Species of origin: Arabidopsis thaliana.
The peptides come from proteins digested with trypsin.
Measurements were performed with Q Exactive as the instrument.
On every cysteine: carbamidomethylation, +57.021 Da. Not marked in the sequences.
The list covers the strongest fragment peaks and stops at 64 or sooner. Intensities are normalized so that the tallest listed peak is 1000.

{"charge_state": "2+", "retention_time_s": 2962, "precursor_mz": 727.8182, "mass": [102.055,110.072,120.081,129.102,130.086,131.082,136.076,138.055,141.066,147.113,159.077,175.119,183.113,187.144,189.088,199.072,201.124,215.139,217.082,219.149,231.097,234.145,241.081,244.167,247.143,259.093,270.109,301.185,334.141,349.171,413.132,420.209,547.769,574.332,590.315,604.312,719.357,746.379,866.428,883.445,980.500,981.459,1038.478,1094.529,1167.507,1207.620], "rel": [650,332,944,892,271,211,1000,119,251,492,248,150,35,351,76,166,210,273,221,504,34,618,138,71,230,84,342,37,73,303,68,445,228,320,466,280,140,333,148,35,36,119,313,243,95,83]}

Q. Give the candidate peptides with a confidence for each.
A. ASEEGDFEGLADSK
Assignment confidence: near certain, 99%

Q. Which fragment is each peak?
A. 147.113 -> y1 | 234.145 -> y2 | 349.171 -> y3 | 420.209 -> y4 | 590.315 -> y6 | 719.357 -> y7 | 866.428 -> y8 | 981.459 -> y9 | 1038.478 -> y10 | 1167.507 -> y11 | 159.077 -> b2 | 129.102 -> y1-18 | 130.086 -> y1-17 | 141.066 -> b2-18 | 270.109 -> b3-18 | 131.082 -> a2 | 189.088 -> internal SE-28 | 199.072 -> internal SE-18 | 217.082 -> internal SE | 231.097 -> internal EE-28 | 241.081 -> internal EE-18 | 259.093 -> internal EE | 334.141 -> internal FEG | 102.055 -> Imm-E | 120.081 -> Imm-F

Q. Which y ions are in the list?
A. y1, y2, y3, y4, y6, y7, y8, y9, y10 and y11.

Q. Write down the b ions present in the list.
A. b2.